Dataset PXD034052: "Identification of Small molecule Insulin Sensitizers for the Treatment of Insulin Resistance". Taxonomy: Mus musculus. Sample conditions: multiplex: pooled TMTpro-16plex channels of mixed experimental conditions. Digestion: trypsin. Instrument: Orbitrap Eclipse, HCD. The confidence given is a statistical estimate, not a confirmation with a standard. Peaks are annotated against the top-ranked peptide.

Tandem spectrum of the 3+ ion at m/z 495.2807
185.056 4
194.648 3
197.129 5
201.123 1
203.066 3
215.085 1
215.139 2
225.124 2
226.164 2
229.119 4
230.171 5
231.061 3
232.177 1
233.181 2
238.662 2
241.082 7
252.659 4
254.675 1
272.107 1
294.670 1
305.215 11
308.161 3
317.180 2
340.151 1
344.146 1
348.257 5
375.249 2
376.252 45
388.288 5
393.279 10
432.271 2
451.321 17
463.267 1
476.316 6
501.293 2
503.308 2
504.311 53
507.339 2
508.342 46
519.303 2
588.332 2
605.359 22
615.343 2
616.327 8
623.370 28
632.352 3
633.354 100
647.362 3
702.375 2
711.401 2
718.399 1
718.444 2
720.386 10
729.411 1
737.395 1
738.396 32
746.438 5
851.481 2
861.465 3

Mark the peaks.
y1 +K[TMTpro] = 451.32, y1++ = 226.16, y2 +G = 508.34, y2++ = 254.68, y3 +D = 623.37, y4 +D = 738.40, y5 +L = 851.48, b1 +[TMTpro]-A = 376.25, b2 +Q = 504.31, b3 +E = 633.35, b4 +L = 746.44, b5 +D = 861.47, y4-H2O = 720.39, b3-H2O = 615.34, b3-NH3 = 616.33, b4-NH3 = 729.41, a1 = 348.26, a2 = 476.32, a3 = 605.36, a4 = 718.44, internal-LD-CO = 201.12, internal-DD-CO = 203.07, internal-LD = 229.12, internal-DD = 231.06, internal-LDD = 344.15, whole tag = 305.22

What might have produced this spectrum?
[TMTpro]-AQELDDGK[TMTpro], probability 0.99

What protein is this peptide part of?
Phosphoacetylglucosamine mutase (Pgm3, Q9CYR6), residues 391 to 398.

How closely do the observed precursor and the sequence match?
Calculation gives m/z 495.2798, hence an error of +1.9 ppm.

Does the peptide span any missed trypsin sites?
It has none.